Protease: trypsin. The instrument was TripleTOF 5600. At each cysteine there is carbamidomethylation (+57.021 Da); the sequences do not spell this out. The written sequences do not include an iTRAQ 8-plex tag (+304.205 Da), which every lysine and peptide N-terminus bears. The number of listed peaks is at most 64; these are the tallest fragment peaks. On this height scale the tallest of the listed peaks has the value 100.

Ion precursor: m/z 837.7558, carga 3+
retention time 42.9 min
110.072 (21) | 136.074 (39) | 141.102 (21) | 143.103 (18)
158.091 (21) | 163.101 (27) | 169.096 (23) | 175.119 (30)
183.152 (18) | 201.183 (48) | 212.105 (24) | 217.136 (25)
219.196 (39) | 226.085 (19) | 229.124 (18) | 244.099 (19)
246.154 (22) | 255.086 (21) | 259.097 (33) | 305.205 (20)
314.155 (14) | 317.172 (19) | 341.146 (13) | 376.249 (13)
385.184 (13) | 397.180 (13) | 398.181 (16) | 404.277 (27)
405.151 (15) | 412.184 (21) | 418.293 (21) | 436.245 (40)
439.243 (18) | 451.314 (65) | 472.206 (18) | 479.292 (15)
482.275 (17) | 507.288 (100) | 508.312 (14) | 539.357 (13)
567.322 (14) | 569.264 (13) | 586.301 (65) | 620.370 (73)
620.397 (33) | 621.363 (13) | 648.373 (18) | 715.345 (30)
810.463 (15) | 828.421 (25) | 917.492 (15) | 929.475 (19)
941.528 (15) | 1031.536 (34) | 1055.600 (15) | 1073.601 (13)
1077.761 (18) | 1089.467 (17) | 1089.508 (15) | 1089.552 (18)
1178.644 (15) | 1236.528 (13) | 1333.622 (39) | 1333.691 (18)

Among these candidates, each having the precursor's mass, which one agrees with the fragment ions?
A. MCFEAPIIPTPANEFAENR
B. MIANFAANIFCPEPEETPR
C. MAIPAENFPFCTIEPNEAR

Option C.

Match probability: 0.99
Peak labels: y1-NH3 (158.091) | y1 (175.119) | y2 (246.154) | internal-EPN (341.146) | internal-PAEN (412.184) | b1 (436.245) | y4-NH3 (472.206) | a2 (479.292) | b2 (507.288) | y5-NH3 (569.264) | y5 (586.301) | b3 (620.370) | y6 (715.345) | y7 (828.421) | b6 (917.492) | y8 (929.475) | b7 (1031.536) | y9 (1089.508) | y11 (1333.622)